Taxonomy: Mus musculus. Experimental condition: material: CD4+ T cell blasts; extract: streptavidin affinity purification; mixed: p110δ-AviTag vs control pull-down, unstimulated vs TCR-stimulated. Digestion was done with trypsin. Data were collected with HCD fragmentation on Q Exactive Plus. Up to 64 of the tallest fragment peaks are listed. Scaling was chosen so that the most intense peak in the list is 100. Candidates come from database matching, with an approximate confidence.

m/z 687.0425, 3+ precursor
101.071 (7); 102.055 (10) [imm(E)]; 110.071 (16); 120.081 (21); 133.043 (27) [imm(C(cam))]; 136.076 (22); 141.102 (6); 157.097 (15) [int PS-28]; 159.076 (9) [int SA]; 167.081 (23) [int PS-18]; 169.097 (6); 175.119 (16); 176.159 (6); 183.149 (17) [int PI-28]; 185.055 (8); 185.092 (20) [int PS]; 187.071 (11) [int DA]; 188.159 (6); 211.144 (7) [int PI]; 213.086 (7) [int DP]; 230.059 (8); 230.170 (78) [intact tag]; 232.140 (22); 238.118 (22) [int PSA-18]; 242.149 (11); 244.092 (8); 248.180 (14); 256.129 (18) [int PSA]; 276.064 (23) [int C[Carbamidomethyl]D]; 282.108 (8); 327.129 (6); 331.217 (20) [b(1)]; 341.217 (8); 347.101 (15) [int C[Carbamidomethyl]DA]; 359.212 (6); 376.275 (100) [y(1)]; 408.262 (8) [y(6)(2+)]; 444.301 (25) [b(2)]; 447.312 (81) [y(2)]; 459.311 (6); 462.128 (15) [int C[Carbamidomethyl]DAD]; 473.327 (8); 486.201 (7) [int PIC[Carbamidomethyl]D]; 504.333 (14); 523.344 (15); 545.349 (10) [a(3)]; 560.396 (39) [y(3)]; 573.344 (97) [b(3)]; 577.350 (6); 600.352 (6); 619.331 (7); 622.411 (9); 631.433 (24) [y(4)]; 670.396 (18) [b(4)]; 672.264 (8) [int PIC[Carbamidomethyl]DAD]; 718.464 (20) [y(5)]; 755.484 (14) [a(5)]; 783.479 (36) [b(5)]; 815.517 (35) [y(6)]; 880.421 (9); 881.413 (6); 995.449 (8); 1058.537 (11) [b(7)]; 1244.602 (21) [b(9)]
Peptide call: [TMT6plex]-TLEPIC[Carbamidomethyl]DADPSALAK[TMT6plex] 0.99
Modified residues: a TMT 6/10/11-plex tag on the N-terminus, carbamidomethylation on C6 and a TMT 6/10/11-plex tag on K15 | Molecular formula: C84[13C]8H153N19[15N]2O29S | Monoisotopic mass: 2058.1073 Da | Error: -0.8 ppm | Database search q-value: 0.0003 | Organism: Mus musculus | Residues the ladder does not order: C6-D7, A8-D9